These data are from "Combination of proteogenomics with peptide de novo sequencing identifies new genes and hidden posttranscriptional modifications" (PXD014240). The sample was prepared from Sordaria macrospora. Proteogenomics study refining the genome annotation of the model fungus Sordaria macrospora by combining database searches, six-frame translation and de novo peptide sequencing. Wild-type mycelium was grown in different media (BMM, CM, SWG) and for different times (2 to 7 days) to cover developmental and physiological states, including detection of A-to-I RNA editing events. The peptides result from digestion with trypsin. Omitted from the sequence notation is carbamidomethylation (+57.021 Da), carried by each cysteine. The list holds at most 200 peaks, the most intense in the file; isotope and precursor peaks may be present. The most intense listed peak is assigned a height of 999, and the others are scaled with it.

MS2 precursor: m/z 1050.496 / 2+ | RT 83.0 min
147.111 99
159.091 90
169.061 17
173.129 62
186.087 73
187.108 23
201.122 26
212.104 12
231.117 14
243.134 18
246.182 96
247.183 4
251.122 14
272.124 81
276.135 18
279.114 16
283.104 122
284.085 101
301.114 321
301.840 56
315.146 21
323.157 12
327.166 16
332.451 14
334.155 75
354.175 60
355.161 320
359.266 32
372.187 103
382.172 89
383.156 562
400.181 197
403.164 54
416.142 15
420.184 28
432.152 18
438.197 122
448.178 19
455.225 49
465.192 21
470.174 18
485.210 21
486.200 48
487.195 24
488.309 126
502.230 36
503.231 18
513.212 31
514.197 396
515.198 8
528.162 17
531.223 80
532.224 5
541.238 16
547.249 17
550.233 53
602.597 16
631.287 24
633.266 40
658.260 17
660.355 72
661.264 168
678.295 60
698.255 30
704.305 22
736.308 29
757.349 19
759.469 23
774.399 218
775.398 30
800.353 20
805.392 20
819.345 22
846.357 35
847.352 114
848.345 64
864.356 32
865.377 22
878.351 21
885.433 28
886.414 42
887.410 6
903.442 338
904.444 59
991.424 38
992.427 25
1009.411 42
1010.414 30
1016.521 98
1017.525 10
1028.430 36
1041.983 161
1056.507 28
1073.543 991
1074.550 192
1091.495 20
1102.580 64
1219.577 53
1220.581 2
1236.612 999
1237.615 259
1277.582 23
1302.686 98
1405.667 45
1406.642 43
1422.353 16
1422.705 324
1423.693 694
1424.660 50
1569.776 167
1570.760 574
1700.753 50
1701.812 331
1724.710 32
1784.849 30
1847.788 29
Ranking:
- QGDVMFWYGIENGDEIVK (high)
Calculated monoisotopic mass: 2098.9670 Da | Intensity explained: 67% | Bonds covered: 15 of 17 | Protein: N-acetyltransferase domain-containing protein (SMACR_01258, A0A8S8ZUM6) | Location: 458-475 | Species: Sordaria macrospora | Order not fixed by the main ion series: Q1-G2, G13-D14
Assigned peaks:
147.111	y1
159.091	Imm-W
169.061	b2-NH3
186.087	b2
231.117	internal VM
243.134	internal IE
246.182	y2
247.183	y2 isotope
251.122	internal MF-CO
272.124	internal GDV
279.114	internal MF
283.104	b3-H2O
284.085	b3-NH3
301.114	b3
334.155	internal FW
359.266	y3
372.187	a4
382.172	b4-H2O
383.156	b4-NH3
400.181	b4
403.164	internal GDVM
416.142	internal ENGD
465.192	internal MFW
488.309	y4
503.231	a5
513.212	b5-H2O
514.197	b5-NH3
515.198	b5-NH3 isotope
531.223	b5
532.224	b5 isotope
660.355	y6
661.264	b6-NH3
678.295	b6
774.399	y7
775.398	y7 isotope
846.357	b7-H2O
847.352	b7-NH3
864.356	b7
885.433	y8-H2O
886.414	y8-NH3
887.410	y8-NH3 isotope
903.442	y8
904.444	y8 isotope
1009.411	b8-H2O
1010.414	b8-H2O isotope
1016.521	y9
1017.525	y9 isotope
1041.983	precursor-NH3++
1056.507	y10-NH3
1073.543	y10
1074.550	y10 isotope
1219.577	y11-NH3
1220.581	y11-NH3 isotope
1236.612	y11
1237.615	y11 isotope
1405.667	y12-NH3
1422.705	y12
1569.776	y13
1724.710	b15-NH3